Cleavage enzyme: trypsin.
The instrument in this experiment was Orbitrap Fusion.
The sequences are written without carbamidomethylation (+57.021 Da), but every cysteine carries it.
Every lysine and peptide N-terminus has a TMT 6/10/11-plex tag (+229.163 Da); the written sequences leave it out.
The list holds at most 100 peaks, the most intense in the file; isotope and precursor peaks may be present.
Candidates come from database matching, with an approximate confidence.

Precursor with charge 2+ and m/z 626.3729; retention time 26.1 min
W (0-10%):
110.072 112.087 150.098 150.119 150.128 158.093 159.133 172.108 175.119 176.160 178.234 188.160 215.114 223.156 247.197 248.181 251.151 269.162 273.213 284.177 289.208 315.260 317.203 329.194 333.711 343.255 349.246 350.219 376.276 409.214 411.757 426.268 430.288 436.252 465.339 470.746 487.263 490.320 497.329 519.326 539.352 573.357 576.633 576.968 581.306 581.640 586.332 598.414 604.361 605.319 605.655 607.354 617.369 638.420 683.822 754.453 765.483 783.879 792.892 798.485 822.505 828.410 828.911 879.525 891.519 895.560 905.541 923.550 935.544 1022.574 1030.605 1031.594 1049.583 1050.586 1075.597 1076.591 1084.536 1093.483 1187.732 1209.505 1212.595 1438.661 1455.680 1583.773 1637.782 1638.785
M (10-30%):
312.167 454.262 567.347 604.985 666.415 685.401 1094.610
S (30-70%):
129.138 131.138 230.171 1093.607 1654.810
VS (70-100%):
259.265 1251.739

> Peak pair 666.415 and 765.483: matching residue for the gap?
Subtraction gives 99.068, which matches the residue mass of valine (V) (99.068).

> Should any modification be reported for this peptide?
Modifications to report: none.

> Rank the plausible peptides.
SHIVVGTPGR - secure

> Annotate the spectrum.
1251.739: precursor, 129.138: reporter ion, 131.138: reporter ion, 230.171: tag ion, 454.262: b2, 567.347: b3, 685.401: y7, 312.167: y3-NH3, 666.415: b4, 798.485: y8, 317.203: b1, 586.332: y6, 175.119: y1, 329.194: y3, 935.544: y9, 426.268: a2, 539.352: a3, 765.483: b5, 617.369: precursor-H2O^2, 487.263: y5, 289.208: a1, 110.072: immonium H, 822.505: b6, 905.541: b7-H2O, 436.252: b2-H2O, 923.550: b7, 158.093: y1-NH3, 350.219: int. HIV, 895.560: a7, 638.420: a4, 112.087: immonium R-NH3, 411.757: b6^2, 215.114: y2-NH3